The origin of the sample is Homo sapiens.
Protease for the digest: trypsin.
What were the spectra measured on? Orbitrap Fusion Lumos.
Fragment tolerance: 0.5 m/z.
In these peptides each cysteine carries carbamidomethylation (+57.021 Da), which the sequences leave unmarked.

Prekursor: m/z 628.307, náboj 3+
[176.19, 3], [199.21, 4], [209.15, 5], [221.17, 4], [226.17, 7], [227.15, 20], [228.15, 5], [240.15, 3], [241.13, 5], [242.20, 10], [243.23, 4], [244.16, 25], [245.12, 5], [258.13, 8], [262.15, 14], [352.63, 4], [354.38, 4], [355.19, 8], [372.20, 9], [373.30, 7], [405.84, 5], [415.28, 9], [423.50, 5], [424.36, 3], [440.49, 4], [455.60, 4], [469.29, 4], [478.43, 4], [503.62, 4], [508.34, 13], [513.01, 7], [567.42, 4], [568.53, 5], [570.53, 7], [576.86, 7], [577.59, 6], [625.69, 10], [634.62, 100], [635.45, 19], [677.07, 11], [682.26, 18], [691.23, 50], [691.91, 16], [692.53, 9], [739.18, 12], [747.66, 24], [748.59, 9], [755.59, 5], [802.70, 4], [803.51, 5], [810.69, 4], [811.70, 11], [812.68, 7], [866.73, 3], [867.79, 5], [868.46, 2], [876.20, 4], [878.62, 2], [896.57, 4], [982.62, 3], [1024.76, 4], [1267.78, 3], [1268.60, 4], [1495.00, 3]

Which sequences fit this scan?
* KPFGHNQSQQDILQEN (confident)

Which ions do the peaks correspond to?
209.15 b2-NH3; 226.17 b2; 244.16 y2-H2O; 262.15 y2; 355.19 b3-H2O; 372.20 y3-H2O; 513.01 b9++; 567.42 b5; 576.86 b10++; 625.69 b11-H2O++ or b11-NH3++; 634.62 b11++; 682.26 b12-H2O++ or b12-NH3++; 691.23 b12++; 739.18 b13-NH3++; 747.66 b13++; 811.70 b14++; 876.20 b15++; 896.57 b8; 1267.78 b11

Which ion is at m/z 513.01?
m/z 513.01 is due to b9++, that is, the first 9 residues (KPFGHNQSQ), charge 2+.